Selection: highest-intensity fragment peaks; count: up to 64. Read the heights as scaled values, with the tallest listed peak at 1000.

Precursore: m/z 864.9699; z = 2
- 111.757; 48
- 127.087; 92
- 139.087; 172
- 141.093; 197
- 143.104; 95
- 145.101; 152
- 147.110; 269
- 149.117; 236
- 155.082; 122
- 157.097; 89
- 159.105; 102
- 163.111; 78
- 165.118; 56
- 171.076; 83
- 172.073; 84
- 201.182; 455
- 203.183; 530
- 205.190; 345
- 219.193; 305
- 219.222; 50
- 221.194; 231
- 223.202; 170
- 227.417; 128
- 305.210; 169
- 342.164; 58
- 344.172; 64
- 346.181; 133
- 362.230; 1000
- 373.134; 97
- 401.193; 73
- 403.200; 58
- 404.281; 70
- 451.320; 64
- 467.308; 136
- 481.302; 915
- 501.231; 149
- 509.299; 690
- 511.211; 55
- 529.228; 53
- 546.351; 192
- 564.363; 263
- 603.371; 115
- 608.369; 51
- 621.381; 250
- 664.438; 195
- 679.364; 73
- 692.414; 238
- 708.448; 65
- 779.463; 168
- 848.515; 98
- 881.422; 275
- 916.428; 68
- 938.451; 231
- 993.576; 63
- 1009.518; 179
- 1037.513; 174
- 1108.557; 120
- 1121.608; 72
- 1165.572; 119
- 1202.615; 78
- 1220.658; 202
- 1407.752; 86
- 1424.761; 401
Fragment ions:
ion	m/z
y1	451.320
y2	564.363
y3	621.381
y4	692.414
y6	848.515
y10	1220.658
b1	362.230
b2	509.299
b4	679.364
b6	881.422
b7	938.451
b8	1037.513
b9	1108.557
b10	1165.572
y2-H2O	546.351
y3-H2O	603.371
y10-H2O	1202.615
a2	481.302
a8	1009.518
internal-GV	157.097
internal-P[Oxidation]G	171.076
internal-P[Oxidation]GSD	373.134
intact tag	305.210
Rank 1: [iTRAQ8plex]-GFP[Oxidation]GSDGVAGP[Oxidation]K[iTRAQ8plex] [0.75]; alternatively something else [0.25]
Neutral mass: 1727.925 Da

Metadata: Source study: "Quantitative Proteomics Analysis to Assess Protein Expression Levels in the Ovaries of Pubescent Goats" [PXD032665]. The sample comes from Capra hircus. Recorded for this sample: strain: Anhui white goat; material: ovary; itraq mix: prepubertal and pubertal ovaries. The enzyme used for digestion was trypsin. Spectra were acquired on Q Exactive HF.